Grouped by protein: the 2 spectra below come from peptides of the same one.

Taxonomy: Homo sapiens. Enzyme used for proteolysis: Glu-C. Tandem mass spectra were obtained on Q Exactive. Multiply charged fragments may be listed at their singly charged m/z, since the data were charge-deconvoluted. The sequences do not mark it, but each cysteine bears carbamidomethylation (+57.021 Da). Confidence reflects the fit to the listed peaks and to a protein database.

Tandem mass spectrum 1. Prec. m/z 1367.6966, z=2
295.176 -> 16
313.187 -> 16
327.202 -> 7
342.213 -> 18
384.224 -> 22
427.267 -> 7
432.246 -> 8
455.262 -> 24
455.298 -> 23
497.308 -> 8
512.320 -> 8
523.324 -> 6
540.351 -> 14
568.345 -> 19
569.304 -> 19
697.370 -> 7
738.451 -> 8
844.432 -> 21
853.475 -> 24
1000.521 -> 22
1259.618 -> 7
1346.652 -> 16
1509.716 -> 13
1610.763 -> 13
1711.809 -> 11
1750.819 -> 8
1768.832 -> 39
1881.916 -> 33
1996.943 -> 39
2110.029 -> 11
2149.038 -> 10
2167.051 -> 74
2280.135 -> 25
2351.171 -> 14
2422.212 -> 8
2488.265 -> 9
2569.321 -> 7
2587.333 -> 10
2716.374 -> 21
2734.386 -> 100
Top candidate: [Acetyl]-AKAAAIGIDLGTTYSCVGVFQHGKVE, 99%
Peak assignments: prec = 2734.386 | y20 = 2167.051 | y18 = 1996.943 | y16 = 1768.832 | y17 = 1881.916 | y21 = 2280.135 | b9 = 853.475 | b5 = 455.262 | b4 = 384.224 | y9 = 1000.521 | y7 = 844.432 | y5 = 569.304 | b6 = 568.345 | int. KAAA = 342.213 | y12 = 1346.652 | b3-H2O = 295.176 | b3 = 313.187 | y22 = 2351.171 | a6 = 540.351 | y14 = 1610.763 | y13 = 1509.716 | y19 = 2110.029 | y15 = 1711.809 | b25 = 2587.333 | b24 = 2488.265 | b8 = 738.451 | y4 = 432.246 | y23 = 2422.212 | y16-H2O = 1750.819 | int. AAAI = 327.202 | b25-H2O = 2569.321 | y11 = 1259.618 | y6 = 697.370 | a5 = 427.267

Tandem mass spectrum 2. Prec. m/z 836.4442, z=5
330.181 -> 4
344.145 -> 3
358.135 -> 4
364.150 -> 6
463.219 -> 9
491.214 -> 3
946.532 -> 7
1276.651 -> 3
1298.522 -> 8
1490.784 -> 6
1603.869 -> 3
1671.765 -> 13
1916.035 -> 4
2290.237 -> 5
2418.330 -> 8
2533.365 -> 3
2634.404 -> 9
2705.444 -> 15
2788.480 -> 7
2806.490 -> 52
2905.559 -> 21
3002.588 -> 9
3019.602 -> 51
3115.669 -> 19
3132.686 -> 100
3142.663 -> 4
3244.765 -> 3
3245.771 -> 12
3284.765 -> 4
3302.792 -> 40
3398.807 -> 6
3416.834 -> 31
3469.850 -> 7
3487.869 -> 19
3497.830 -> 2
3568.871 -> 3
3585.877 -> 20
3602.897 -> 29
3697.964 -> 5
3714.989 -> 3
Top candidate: VTFDIDANGILNVTATDKSTGKANKITITNDKGRLSKEE, 99%
Peak assignments: y29 = 3132.686 | y26 = 2806.490 | y28 = 3019.602 | y31 = 3302.792 | y32 = 3416.834 | y34 = 3602.897 | y27 = 2905.559 | y34-NH3 = 3585.877 | y33 = 3487.869 | y29-NH3 = 3115.669 | y25 = 2705.444 | y30 = 3245.771 | y28-NH3 = 3002.588 | b4 = 463.219 | y24 = 2634.404 | y22 = 2418.330 | y8 = 946.532 | y33-H2O = 3469.850 | y26-H2O = 2788.480 | int. TFD = 364.150 | y13 = 1490.784 | y32-H2O = 3398.807 | y35-H2O = 3697.964 | y21 = 2290.237 | y31-H2O = 3284.765 | int. DANG = 358.135 | b3-H2O = 330.181 | y23 = 2533.365 | y11 = 1276.651 | y14 = 1603.869 | int. FDID = 491.214 | int. DID = 344.145

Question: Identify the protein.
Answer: Heat shock 70 kDa protein 1A (HSPA1A, P0DMV8).

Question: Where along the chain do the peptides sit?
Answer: AKAAAIGIDLGTTYSCVGVFQHGKVE (2-27), VTFDIDANGILNVTATDKSTGKANKITITNDKGRLSKEE (476-514).

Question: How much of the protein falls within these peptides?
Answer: Coverage: 65 of 641 residues, 10%.